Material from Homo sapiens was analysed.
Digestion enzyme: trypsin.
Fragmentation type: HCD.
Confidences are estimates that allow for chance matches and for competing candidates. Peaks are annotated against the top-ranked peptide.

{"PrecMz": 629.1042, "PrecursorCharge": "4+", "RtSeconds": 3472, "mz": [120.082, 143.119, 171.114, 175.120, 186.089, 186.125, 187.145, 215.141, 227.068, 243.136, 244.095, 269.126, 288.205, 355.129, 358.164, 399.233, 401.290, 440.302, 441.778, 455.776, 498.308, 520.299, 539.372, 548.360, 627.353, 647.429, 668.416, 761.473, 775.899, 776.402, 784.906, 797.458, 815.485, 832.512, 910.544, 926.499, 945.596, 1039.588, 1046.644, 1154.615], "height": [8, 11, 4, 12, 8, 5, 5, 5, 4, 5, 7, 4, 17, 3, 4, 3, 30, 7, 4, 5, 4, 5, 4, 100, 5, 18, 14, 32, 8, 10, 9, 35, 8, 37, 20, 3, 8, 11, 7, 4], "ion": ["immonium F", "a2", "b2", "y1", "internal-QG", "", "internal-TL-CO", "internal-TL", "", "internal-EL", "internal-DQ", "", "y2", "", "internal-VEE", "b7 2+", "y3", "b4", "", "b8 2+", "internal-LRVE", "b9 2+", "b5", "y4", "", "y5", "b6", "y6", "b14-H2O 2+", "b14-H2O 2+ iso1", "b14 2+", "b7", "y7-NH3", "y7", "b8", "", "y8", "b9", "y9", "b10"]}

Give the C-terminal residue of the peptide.
Arginine, i.e. R.

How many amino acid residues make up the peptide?
Number of residues: 22.

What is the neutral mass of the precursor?
In daltons, 2512.388, from (m/z − 1.00728) × 4.

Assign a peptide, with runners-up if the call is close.
- GLLRVEELEDQGQTLANVFILR | very strong

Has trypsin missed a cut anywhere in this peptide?
1 found, after R4.

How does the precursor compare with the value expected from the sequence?
The error is +9.0 ppm, given a calculated m/z of 629.0985.

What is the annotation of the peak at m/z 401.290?
m/z 401.290 is identified as y3, representing the last 3 residues (ILR), charge 1+.

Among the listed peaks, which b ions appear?
b2, b4, b5, b6, b7, b8, b9, b10 and b14.